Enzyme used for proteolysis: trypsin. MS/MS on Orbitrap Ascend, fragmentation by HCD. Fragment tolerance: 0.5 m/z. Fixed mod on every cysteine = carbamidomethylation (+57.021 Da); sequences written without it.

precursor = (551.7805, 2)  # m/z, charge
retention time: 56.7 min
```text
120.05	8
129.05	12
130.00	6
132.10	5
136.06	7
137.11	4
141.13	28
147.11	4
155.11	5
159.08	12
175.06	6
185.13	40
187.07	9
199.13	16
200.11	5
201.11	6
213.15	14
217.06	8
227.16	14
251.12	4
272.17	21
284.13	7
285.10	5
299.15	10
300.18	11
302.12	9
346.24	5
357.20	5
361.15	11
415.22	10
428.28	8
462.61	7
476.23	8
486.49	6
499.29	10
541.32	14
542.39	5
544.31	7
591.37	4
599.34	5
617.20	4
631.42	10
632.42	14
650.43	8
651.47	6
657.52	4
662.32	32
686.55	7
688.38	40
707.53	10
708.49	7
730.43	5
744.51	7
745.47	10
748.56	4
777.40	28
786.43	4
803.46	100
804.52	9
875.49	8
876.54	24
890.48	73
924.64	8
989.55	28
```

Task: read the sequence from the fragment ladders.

The precursor is at m/z 551.7805, its charge is 2+, and its neutral mass is 1101.546 Da.

y ladder from the C-terminus, baseline water + proton = 19.018:
y(n) 185.13: +166.11 = an unresolved gap
y(n) 299.15: +114.02 = N
y(n) 428.28: +129.13 = E
y(n) 541.32: +113.04 = L/I
y(n) 688.38: +147.06 = F
y(n) 803.46: +115.08 = D
y(n) 989.55: +186.09 = W
Whole peptide (MH+) minus the last y ion: 113.00 = L/I

b series from the N-terminal end, starting value H+ (1.007):
b2 300.18: +299.17 = possibly L/I + W
b3 415.22: +115.04 = D

So far the sequence reads LWDFLEN<gap 166.11>, with masses in place of the unread parts. Mass does not tell L from I, so L stands for either.

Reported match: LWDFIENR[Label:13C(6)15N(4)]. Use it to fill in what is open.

166.11: R[Label:13C(6)15N(4)], 166.109 by calculation
Calculated mass 1101.548 Da; observed 1101.546 Da.

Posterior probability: 99%
Labelled peaks:
* 120.05 = immonium F
* 159.08 = immonium W
* 185.13 = y1
* 272.17 = a2
* 299.15 = y2
* 300.18 = b2
* 415.22 = b3
* 428.28 = y3
* 541.32 = y4
* 542.39 = y4 iso1
* 544.31 = b4-18
* 688.38 = y5
* 803.46 = y6
* 804.52 = y6 iso1
* 890.48 = a7
* 989.55 = y7